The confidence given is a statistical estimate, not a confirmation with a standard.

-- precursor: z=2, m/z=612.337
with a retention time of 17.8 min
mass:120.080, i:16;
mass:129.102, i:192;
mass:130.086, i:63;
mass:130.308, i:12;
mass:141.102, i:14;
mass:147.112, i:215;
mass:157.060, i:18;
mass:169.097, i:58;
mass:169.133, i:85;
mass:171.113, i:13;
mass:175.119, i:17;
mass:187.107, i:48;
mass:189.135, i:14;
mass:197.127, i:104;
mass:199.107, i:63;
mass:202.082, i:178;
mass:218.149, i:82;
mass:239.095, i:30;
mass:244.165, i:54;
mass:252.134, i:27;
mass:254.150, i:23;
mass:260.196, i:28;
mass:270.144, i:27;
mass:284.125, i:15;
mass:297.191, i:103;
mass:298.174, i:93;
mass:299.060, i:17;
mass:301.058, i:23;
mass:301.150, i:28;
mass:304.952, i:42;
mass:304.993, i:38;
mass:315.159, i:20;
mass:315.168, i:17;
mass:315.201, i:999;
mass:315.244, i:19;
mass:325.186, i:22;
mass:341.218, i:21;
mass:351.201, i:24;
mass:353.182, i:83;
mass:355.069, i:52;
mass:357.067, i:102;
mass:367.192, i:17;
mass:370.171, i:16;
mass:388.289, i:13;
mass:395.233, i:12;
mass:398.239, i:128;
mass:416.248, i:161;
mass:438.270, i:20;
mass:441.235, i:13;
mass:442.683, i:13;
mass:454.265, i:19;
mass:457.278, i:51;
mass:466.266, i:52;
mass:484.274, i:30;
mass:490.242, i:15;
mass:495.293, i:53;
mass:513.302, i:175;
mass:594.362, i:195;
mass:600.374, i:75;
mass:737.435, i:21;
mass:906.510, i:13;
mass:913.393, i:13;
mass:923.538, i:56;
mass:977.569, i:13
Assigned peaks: y1 +K at 147.112, y2 +L at 260.196, y3 +K at 388.289, y5 +PD at 600.374, y6 +H at 737.435, y8 +SV at 923.538, b2 +SN at 202.082, b3 +V at 301.150, y1-H2O at 129.102, y1-NH3 at 130.086, y8-NH3 at 906.510, b3-NH3 at 284.125, b4-H2O at 370.171
Best candidate: SNVSVHPDKLK
Confidence in the match: confident
Also possible: none
Formula: C53H90N16O17 | Calculated mass: 1222.6670 Da | Explained intensity: 21% | Cleavages seen: 7 of 10 | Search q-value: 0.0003 | From protein: General transcription factor 3C polypeptide 5 (Gtf3c5, Q8R2T8) | Location: 271-281 | Neutral mass: 1222.659 Da

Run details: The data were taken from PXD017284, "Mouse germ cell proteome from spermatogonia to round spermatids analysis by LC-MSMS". Origin (species): Mus musculus. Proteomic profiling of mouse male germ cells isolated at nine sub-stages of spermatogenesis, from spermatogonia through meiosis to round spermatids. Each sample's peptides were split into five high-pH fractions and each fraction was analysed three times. Recorded for this sample: material: male germ cells; fraction: fraction 2. The digestion used trypsin. The instrument in this experiment was Q Exactive HF; ions were fragmented by HCD.